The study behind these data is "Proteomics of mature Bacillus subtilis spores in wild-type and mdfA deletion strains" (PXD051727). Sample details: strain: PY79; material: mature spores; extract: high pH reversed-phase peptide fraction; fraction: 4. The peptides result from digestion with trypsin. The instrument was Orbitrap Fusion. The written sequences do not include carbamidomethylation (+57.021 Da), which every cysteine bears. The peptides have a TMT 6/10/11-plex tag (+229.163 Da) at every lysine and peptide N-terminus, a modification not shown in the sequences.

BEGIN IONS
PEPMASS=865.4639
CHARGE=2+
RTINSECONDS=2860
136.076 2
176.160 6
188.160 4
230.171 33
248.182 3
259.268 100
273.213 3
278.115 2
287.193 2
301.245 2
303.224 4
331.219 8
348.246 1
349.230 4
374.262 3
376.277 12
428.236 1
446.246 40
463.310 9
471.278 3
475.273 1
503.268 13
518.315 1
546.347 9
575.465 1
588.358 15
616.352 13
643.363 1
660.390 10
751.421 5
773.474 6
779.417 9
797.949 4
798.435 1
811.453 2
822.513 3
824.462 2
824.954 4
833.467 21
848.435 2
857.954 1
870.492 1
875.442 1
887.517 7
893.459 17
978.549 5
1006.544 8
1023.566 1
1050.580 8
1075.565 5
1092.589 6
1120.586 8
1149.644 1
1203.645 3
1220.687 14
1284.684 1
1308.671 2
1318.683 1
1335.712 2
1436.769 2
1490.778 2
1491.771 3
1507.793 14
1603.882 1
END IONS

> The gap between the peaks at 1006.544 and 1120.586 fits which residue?
gap=114.042; residue=asparagine (N); residue mass=114.043

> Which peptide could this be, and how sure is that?
TDGIYNLNM[Oxidation]SK, probability 0.99

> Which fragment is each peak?
* 376.277 = y1
* 463.310 = y2
* 1284.684 = y9
* 331.219 = b1
* 446.246 = b2
* 503.268 = b3
* 616.352 = b4
* 779.417 = b5
* 893.459 = b6
* 1006.544 = b7
* 1120.586 = b8
* 546.347 = y3-CH4SO
* 660.390 = y4-CH4SO
* 773.474 = y5-CH4SO
* 887.517 = y6-CH4SO
* 1050.580 = y7-CH4SO
* 1220.687 = y9-CH4SO
* 1335.712 = y10-CH4SO
* 428.236 = b2-H2O
* 875.442 = b6-H2O
* 303.224 = a1
* 475.273 = a3
* 588.358 = a4
* 751.421 = a5
* 978.549 = a7
* 1092.589 = a8
* 833.467 = precursor-CH4SO^2+
* 136.076 = imm Y
* 230.171 = cleaved tag

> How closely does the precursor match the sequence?
The theoretical value, m/z 865.4634, yields a relative error of +0.6 ppm.

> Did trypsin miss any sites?
No missed cleavages.